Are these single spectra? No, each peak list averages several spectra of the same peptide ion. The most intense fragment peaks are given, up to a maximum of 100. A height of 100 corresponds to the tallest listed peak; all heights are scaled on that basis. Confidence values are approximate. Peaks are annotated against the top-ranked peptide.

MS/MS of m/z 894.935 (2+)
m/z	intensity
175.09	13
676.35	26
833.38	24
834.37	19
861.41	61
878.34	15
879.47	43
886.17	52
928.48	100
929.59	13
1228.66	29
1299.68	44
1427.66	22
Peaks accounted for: 175.09 -> y1 | 676.35 -> b6 | 833.38 -> a8 | 861.41 -> b8 | 886.17 -> parent-H2O++ | 928.48 -> y8 | 929.59 -> y8 M+1 | 1228.66 -> y11 | 1299.68 -> y12 | 1427.66 -> y13
Sequence: Q[-17.0265]IHQADGQPLTAEQNR (probable, 90%)
PTMs: cyclisation to pyroglutamate on Q1 | Molecular formula: C74H117N25O27 | Calculated monoisotopic mass: 1787.8551 Da | Intensity explained: 83% | Cleavages seen: 6 of 15 | Residues the ladder does not order: Q1-H3, G7-Q8, P9-N15

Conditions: Taxonomy: Escherichia coli. The peptide ions were fragmented by HCD. Fragment masses are of low resolution, good to about 0.5 m/z.